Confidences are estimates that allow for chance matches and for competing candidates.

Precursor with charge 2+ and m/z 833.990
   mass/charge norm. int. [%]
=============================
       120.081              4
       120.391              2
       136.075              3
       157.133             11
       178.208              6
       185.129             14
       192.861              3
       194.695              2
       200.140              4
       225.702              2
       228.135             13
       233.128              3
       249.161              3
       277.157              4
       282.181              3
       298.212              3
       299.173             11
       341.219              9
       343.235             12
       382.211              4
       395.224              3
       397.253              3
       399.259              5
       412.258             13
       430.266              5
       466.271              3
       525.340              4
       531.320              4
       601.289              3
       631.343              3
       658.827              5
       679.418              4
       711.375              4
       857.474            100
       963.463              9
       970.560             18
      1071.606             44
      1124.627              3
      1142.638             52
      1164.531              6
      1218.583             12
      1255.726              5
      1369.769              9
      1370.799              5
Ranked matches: {"AIINLATIPASATSPVK": 0.99}
Modified residues: none | Share of listed intensity explained: 79% | Backbone bonds with an ion: 10 of 16 | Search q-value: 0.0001 | Protein match: Zinc finger protein 91-like (LOC113507241, A0A7E5X0B4) | Protein positions: 1053-1069 | Protein's organism: Trichoplusia ni | Neutral mass: 1665.965 Da
Fragment matches: a2 at 157.133, b2 at 185.129, internal IN-CO at 200.140, internal IN at 228.135, internal IPA at 282.181, b3 at 298.212, internal NLA at 299.173, internal IIN at 341.219, y3 at 343.235, internal LATI at 399.259, b4 at 412.258, y4 at 430.266, b5 at 525.340, y5 at 531.320, b7-H2O at 679.418, y9 at 857.474, y10 at 970.560, y11 at 1071.606, y12-H2O at 1124.627, y12 at 1142.638, y13 at 1255.726, y14 at 1369.769

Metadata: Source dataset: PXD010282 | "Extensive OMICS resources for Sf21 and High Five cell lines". Species listed for the study: Spodoptera frugiperda and Trichoplusia ni. The sample was digested using trypsin. These are deconvoluted peaks, so an ion of higher charge, the precursor included, can appear at its 1+ m/z.